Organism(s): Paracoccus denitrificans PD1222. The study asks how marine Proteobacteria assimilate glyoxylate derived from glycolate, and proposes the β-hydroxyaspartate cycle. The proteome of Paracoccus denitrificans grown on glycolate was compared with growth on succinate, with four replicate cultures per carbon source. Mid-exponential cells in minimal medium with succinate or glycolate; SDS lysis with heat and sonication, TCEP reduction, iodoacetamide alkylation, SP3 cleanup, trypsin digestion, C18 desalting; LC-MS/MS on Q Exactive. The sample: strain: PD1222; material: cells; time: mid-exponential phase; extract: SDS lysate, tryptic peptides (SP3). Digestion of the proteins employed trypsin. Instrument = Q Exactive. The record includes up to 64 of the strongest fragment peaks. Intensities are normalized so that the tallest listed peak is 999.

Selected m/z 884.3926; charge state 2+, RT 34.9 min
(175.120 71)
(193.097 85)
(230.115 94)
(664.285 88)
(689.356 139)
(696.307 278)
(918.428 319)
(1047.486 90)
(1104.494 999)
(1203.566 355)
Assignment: GYDTQVGEGGDALSGGER
ID confidence: probable, 90%
Other candidates: -
PTMs: none
Formula: C71H110N22O31
Calculated mass: 1766.7707 Da
Intensity explained: 89%
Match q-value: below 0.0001
Protein match: ABC transporter related protein (Pden_1492, A1B248)
Organism: Paracoccus denitrificans
Order not fixed by the main ion series: G1-Q5, G9-D11, A12-E17
Peaks accounted for: 175.120 = y1, 689.356 = y7, 918.428 = y10, 1047.486 = y11, 1104.494 = y12, 1203.566 = y13, 664.285 = b6, 193.097 = a2, 230.115 = int TQ